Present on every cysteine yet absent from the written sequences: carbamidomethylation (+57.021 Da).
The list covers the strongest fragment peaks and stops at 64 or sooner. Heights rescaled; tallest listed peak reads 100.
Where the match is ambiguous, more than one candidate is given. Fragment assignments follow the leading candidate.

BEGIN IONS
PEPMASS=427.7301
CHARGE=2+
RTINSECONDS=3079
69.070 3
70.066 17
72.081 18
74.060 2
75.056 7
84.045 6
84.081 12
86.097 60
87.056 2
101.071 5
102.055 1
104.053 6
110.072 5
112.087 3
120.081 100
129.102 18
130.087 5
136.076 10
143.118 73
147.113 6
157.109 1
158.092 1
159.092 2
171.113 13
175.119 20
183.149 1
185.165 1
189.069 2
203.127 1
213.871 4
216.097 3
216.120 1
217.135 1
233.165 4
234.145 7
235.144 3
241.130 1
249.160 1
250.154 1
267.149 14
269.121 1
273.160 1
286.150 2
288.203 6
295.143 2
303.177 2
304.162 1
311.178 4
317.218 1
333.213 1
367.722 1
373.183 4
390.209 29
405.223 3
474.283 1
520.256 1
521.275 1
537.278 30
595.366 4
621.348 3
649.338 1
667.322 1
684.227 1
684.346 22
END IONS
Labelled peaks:
y1+ 175.119
y2+ 303.177
y3+ 390.209
y4+ 537.278
y5+ 684.346
b2+ 171.113
y1-H2O+ 157.109
y1-NH3+ 158.092
y2-NH3+ 286.150
y3-NH3+ 373.183
y4-NH3+ 520.256
y5-NH3+ 667.322
a2+ 143.118
int SQ 216.097
int FF-CO 267.149
int FF 295.143
immonium Q-NH3 84.045
immonium L/I 86.097
immonium Q 101.071
immonium R-NH3 112.087
immonium F 120.081
Candidate peptides:
1. GIFFSQR	98%
Mods: none
Calculated monoisotopic mass: 853.4446 Da
Mass error: +1.2 ppm
Matched intensity: 69%
Bonds covered: 5 of 6
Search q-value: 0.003
Taxon: Dreissena polymorpha
Order taken from the database: G1-I2

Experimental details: Organism: Dreissena polymorpha. Peptides were produced with trypsin as the protease. These spectra were measured on Q Exactive.